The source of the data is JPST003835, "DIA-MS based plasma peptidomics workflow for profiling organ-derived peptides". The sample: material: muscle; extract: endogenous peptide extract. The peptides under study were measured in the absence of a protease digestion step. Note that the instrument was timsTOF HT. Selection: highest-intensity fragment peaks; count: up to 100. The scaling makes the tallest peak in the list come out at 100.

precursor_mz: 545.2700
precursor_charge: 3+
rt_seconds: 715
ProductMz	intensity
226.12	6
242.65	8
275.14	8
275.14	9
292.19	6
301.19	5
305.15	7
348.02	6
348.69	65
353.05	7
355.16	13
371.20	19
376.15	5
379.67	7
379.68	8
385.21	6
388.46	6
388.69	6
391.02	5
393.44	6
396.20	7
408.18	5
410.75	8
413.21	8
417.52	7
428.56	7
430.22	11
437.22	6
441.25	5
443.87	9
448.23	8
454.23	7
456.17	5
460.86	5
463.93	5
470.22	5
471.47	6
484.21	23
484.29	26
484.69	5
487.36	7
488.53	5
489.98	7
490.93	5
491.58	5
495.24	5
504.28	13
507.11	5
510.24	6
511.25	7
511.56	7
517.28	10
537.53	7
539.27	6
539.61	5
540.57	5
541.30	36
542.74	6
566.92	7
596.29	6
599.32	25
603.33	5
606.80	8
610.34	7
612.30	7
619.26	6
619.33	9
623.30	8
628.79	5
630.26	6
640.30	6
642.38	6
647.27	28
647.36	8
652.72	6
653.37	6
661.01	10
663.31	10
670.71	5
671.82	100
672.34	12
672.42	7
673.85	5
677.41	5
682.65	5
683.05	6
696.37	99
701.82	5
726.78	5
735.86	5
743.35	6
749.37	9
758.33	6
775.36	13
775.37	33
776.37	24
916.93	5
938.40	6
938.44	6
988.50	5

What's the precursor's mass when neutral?
First m/z − 1.00728, then × 3: 1632.788 Da.

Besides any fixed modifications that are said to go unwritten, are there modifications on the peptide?
No modifications to list.

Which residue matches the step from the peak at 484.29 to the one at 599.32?
The observed gap, 115.03, agrees with the residue mass of aspartate (D), 115.03.

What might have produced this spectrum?
YKPQEEYPDLSKH (near certain)

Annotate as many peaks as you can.
y4(2+) (242.65), b2-NH3 (275.14), y6(2+) (348.69), y3 (371.20), int YPD (376.15), b6-NH3(2+) (379.67), int PDLS (413.21), y7(2+) (430.22), y4 (484.29), b4 (517.28), precursor-H2O(3+) (539.27), int PDLSK (541.30), y5 (599.32), y10(2+) (623.30), int PQEEY (647.27), y11-NH3(2+) (663.31), y11(2+) (671.82), y6 (696.37), y12(2+) (735.86), b6-NH3 (758.33), b6 (775.36), b7 (938.44)

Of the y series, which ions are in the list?
y3, y4, y5, y6, y7, y10, y11 and y12.

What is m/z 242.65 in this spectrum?
m/z 242.65 = y4(2+); the last 4 residues (LSKH), charge 2+.

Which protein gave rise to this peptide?
Creatine kinase M-type (Ckm, P07310), residues 14 to 26.

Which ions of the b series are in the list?
b4, b6 and b7.